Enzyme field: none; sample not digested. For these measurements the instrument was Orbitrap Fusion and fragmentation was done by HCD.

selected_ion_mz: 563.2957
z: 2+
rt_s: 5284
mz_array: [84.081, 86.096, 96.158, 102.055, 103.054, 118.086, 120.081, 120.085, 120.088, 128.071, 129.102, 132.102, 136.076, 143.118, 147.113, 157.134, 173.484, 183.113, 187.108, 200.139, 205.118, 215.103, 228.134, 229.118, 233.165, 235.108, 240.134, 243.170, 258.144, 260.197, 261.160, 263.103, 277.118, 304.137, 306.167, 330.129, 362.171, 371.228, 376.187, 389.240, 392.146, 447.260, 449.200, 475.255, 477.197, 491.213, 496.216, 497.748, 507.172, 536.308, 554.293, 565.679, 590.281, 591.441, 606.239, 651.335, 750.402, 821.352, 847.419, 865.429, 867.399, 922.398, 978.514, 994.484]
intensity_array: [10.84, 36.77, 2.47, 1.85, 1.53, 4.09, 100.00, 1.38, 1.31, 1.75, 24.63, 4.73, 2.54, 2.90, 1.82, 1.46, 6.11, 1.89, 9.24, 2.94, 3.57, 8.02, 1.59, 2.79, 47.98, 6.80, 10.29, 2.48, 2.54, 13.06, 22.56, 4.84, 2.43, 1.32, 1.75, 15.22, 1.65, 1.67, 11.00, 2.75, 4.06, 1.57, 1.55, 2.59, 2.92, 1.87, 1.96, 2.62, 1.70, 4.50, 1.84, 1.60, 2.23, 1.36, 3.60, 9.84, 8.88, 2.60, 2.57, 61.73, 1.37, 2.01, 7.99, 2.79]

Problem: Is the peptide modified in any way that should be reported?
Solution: No reportable modification.

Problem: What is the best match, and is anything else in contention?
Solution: FLDVDFEKL (secure)

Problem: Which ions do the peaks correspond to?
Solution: F immonium = 120.081; y7+ = 865.429; a2+ = 233.165; L/I immonium = 86.096; b2+ = 261.160; int DVD = 330.129; y2+ = 260.197; b3+ = 376.187; K-NH3 immonium = 84.081; int EK-H2O = 240.134; y5+ = 651.335; int DV-CO = 187.108; y6+ = 750.402; int DV = 215.103; y8+ = 978.514; int DF-CO = 235.108; int DF = 263.103; y1+ = 132.102; y4+ = 536.308; int DFE = 392.146; int DVDF = 477.197; b8+ = 994.484; int LD = 229.118; y3+ = 389.240; b8++ = 497.748; b4+ = 475.255; y7-H2O+ = 847.419; int EK = 258.144; y2-NH3+ = 243.170; int FE = 277.118; b5+ = 590.281; int VDFE = 491.213; E immonium = 102.055; precursor-H2O++ = 554.293; y3-H2O+ = 371.228; int VDF = 362.171; a4+ = 447.260

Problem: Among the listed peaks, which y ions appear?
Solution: y1, y2, y3, y4, y5, y6, y7 and y8.